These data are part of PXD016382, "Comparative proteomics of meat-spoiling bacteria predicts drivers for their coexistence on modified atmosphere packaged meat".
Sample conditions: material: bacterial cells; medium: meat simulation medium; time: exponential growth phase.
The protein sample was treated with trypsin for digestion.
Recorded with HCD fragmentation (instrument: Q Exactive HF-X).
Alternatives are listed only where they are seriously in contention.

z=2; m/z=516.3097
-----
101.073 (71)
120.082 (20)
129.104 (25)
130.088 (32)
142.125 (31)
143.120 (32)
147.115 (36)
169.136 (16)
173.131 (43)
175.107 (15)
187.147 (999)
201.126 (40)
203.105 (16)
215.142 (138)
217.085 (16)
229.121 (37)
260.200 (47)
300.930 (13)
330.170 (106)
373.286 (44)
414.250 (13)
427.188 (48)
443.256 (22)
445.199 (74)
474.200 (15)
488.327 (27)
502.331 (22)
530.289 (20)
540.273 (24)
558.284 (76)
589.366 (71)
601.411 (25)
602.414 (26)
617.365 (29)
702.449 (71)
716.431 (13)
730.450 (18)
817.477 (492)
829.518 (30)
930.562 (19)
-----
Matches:
  TIDISELLK, 0.99
Modified residues: none
Chemical formula: C46H82N10O16
Calculated mass: 1030.5910 Da
Precursor mass error: +13.4 ppm
Matched intensity: 81%
Explained peaks: 147.115 y1, 260.200 y2, 373.286 y3, 502.331 y4, 589.366 y5, 702.449 y6, 817.477 y7, 930.562 y8, 215.142 b2, 330.170 b3, 443.256 b4, 530.289 b5, 129.104 y1-H2O, 130.088 y1-NH3, 187.147 a2, 173.131 internal-IS-CO, 201.126 internal-IS, 217.085 internal-SE, 229.121 internal-ID, 445.199 internal-DISE